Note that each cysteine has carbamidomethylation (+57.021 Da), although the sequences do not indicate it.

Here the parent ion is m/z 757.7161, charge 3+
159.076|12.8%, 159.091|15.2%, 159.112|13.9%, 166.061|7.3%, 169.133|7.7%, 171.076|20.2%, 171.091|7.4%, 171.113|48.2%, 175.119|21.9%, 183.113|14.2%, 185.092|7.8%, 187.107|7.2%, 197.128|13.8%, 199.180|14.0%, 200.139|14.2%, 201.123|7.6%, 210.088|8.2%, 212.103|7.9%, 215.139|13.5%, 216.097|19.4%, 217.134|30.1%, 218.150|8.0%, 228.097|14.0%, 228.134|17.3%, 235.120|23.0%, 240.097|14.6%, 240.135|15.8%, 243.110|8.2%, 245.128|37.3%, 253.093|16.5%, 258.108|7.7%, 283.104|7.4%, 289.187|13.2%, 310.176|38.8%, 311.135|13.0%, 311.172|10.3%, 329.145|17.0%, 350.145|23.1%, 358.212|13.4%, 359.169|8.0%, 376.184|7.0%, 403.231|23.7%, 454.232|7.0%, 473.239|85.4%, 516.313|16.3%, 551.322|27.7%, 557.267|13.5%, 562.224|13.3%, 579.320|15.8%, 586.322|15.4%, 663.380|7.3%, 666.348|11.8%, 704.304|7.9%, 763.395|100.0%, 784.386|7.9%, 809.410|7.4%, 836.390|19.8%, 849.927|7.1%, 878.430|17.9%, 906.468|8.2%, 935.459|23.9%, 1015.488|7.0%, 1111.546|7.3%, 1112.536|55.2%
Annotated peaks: y2 = 310.176, y5 = 551.322, y6 = 666.348, y7 = 763.395, y8 = 878.430, y9 = 1015.488, y10 = 1112.536, y16 2+ = 906.468, b2 = 171.113, b3-H2O = 240.135, b6-NH3 = 557.267, internal N[+0.9840]AA = 258.108, internal PHD = 350.145, internal PFL = 358.212, internal PN[+0.9840]AAV = 454.232, internal PFLD = 473.239, internal PHDPN[+0.9840] = 562.224, internal PFLDI = 586.322
Ranking:
- IGSTTNPFLDIPHDPN[+0.9840]AAVYK, probability 90%
Elemental formula: C103H155N25O33 | Calculated mass: 2270.1219 Da | Matched intensity: 45% | From protein: PH and SEC7 domain-containing protein 3 (Psd3, Q2PFD7) | Position in protein: 757-777 | Taxon: Mus musculus | Neutral mass: 2270.126 Da

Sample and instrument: Source species: Mus musculus. Cleavage enzyme: trypsin. MS/MS on Q Exactive, fragmentation by HCD.